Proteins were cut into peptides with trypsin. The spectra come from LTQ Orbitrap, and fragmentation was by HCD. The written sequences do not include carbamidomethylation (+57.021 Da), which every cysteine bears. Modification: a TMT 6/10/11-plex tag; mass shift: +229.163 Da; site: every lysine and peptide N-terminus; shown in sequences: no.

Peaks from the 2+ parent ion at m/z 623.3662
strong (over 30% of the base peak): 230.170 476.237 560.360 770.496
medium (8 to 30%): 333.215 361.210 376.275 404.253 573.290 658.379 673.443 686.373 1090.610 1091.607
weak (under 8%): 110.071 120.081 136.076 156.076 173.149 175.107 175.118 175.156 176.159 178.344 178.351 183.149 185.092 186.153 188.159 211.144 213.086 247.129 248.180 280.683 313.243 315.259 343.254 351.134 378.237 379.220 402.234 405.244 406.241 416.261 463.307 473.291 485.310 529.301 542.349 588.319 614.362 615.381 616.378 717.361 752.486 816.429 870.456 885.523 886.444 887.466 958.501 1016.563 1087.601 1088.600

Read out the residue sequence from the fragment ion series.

The precursor ion (m/z 623.3662, charge 2+) has a neutral mass of 1244.718 Da.

Start at 19.018 (water plus a proton) and follow the y series from the C-terminus:
y1 376.275: +357.257 = K(+229.16)
y2 463.307: +87.032 = S
y3 560.360: +97.053 = P
y4 673.443: +113.083 = L/I
y5 770.496: +97.053 = P
y6 885.523: +115.027 = D
MH+ minus the last y ion: 360.20 = M with the terminal +229.16

b series, read from the N-terminus, beginning at a proton (1.007):
b1 361.210: +360.203 = M with the terminal +229.16
b2 476.237: +115.027 = D
b3 573.290: +97.053 = P
b4 686.373: +113.083 = L/I
b6 870.456: +184.083 = perhaps P + S (order unknown)
End of the b ladder to MH+ - H2O: 357.26 = K(+229.16)

The match is MDPLPSK (calculated mass 1244.720 Da). These steps cannot tell L from I.

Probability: 0.99
Matched peaks: 560.360 is y3, 476.237 is b2, 230.170 is tag ion, 770.496 is y5, 376.275 is y1, 361.210 is b1, 658.379 is a4, 686.373 is b4, 333.215 is a1, 573.290 is b3, 673.443 is y4, 463.307 is y2, 885.523 is y6, 542.349 is y3-H2O, 183.149 is int(PL-CO), 213.086 is int(DP), 211.144 is int(PL), 185.092 is int(PS), 870.456 is b6, 614.362 is precursor-H2O(2+), 752.486 is y5-H2O